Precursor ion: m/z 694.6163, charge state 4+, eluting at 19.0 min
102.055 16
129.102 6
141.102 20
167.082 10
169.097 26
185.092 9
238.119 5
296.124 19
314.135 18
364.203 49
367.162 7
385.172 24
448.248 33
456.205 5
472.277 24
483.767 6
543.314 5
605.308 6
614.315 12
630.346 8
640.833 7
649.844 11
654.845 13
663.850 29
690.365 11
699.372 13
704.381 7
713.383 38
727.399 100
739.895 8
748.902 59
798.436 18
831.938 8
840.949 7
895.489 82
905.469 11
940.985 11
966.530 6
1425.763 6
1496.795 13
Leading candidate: KAADEKAPVSETVVAPSEAPAPSAPVEK
Match confidence: 90%
Other possibilities: n/a
Modifications: none
Formula: C121H199N31O43
Precursor mass error: +0.8 ppm
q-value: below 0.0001
Protein's organism: Akkermansia muciniphila
Neutral mass: 2774.436 Da
Labelled peaks:
102.055 16 E immonium
129.102 6 y(1)-H2O
141.102 20 AP-CO internal
167.082 10 none
169.097 26 AP internal
185.092 9 b(4)-NH3^2
238.119 5 none
296.124 19 PSE-H2O internal
314.135 18 PSE internal
364.203 49 y(7)^2
367.162 7 none
385.172 24 APSE internal
448.248 33 y(9)^2
456.205 5 none
472.277 24 y(4)
483.767 6 y(10)^2
543.314 5 y(5)
605.308 6 b(12)-H2O^2
614.315 12 b(12)^2
630.346 8 y(6)
640.833 7 none
649.844 11 none
654.845 13 b(13)-H2O^2
663.850 29 b(13)^2
690.365 11 parent-NH3^4
699.372 13 none
704.381 7 b(14)-H2O^2
713.383 38 b(14)^2
727.399 100 y(7)
739.895 8 b(15)-H2O^2
748.902 59 b(15)^2
798.436 18 y(8)
831.938 8 b(17)-H2O^2
840.949 7 b(17)^2
895.489 82 y(9)
905.469 11 b(18)^2
940.985 11 b(19)^2
966.530 6 y(10)
1425.763 6 b(14)
1496.795 13 b(15)

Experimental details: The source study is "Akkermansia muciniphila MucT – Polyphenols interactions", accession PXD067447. The analysed material came from Akkermansia muciniphila ATCC BAA-835. Protease: trypsin. Fragmentation was carried out by HCD, with Orbitrap Exploris 480 as the instrument.